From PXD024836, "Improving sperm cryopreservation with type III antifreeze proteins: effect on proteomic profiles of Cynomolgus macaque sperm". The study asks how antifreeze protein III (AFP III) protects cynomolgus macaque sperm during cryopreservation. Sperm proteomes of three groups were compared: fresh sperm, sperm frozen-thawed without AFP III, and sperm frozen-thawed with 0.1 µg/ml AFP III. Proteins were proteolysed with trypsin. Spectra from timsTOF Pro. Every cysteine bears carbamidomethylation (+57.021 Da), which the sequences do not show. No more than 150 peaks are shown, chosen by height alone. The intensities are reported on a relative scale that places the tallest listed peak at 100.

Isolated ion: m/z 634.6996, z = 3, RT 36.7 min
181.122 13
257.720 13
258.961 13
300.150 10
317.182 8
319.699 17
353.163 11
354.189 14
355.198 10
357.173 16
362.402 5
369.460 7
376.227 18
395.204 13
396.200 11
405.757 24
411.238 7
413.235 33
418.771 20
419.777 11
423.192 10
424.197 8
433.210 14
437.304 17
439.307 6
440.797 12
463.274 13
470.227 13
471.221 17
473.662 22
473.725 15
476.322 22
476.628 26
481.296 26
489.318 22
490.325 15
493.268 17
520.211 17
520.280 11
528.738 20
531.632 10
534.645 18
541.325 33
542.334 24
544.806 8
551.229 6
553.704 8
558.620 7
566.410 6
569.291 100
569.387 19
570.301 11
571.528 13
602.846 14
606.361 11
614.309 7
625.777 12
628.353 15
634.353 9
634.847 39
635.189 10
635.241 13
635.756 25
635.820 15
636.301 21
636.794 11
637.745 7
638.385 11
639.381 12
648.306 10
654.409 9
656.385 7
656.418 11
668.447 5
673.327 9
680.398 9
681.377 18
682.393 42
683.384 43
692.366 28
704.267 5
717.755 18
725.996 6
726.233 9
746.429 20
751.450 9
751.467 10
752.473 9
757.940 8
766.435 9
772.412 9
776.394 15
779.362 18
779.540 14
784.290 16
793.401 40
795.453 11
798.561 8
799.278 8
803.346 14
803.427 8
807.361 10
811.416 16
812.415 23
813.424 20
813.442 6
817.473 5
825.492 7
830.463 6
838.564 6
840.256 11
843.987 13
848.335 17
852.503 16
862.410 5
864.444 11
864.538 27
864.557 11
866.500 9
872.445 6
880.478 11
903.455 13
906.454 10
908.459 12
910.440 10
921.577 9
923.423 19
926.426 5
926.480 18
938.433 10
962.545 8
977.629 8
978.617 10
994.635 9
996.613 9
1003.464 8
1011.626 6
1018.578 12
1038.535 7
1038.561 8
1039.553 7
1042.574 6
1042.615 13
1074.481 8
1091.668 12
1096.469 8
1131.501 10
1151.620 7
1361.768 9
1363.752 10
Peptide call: PTTLKPIILNEIIDGHK [0.55]; PTTLKPIILNEIVDAHK [0.35]
Peaks accounted for under the best match:
300.150	b3
319.699	b6^2
413.235	b4
489.318	b9^2
541.325	b5
569.291	y5
638.385	b6
681.377	y12^2
682.393	y6
751.467	b7
752.473	b7 isotope
793.401	y7-H2O
811.416	y7
843.987	y15-NH3^2
852.503	y15^2
864.557	b8
908.459	y8-NH3
977.629	b9
1038.561	y9
1091.668	b10
1151.620	y10
1361.768	y12